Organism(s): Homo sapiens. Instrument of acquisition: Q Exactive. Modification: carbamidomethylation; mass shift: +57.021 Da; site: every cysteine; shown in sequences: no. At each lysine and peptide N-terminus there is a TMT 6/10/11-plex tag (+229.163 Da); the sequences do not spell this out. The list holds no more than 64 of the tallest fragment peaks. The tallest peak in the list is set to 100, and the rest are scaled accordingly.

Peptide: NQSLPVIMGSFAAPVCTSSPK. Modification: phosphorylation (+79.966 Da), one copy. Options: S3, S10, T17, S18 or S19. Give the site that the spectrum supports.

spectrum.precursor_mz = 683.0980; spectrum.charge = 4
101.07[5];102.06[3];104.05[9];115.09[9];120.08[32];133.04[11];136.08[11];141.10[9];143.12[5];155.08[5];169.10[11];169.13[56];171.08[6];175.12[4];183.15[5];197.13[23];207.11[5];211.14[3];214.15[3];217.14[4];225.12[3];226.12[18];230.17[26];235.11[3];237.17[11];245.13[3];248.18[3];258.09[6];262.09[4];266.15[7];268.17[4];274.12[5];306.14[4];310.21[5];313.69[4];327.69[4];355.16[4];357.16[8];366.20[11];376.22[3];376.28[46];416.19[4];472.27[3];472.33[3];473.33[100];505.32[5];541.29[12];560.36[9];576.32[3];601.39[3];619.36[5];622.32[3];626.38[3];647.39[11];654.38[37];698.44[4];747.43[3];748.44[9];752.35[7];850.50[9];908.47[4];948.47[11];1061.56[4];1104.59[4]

There is a fit between b4 at 752.35, b6 at 948.47 and b7 at 1061.56 and S3, and none between b4 at 752.35, b6 at 948.47 and b7 at 1061.56 and S10. Putting the modification on S3 matches y5 at 748.44, b4 at 752.35 and b6 at 948.47; putting it on T17 does not. Compatible with y4 at 647.39, y5 at 748.44 and b6 at 948.47: S3. Not compatible: S18. The site is S3, that is, NQS[Phospho]LPVIMGSFAAPVCTSSPK.

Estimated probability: 0.99
Annotated peaks: y2 at 473.33, PV-CO internal at 169.13, y1 at 376.28, b4-H3PO4 at 654.38, Imm-F at 120.08, intact tag at 230.17, PV internal at 197.13, b3-H3PO4 at 541.29, Imm-C(cam) at 133.04, y2++ at 237.17, b6 at 948.47, AP internal at 169.10, y4 at 647.39, Imm-M at 104.05, b6-H3PO4 at 850.50, y5 at 748.44, y3 at 560.36, AP-CO internal at 141.10, PVC internal at 357.16, b4 at 752.35, LPV internal at 310.21, LP-CO internal at 183.15, Imm-Q at 101.07, SF-CO internal at 207.11, APV internal at 268.17, IM-CO internal at 217.14, y6 at 908.47, SFA internal at 306.14, CT internal at 262.09, b7 at 1061.56, y8 at 1104.59, SF internal at 235.11, IM internal at 245.13, LP internal at 211.14, b2 at 472.27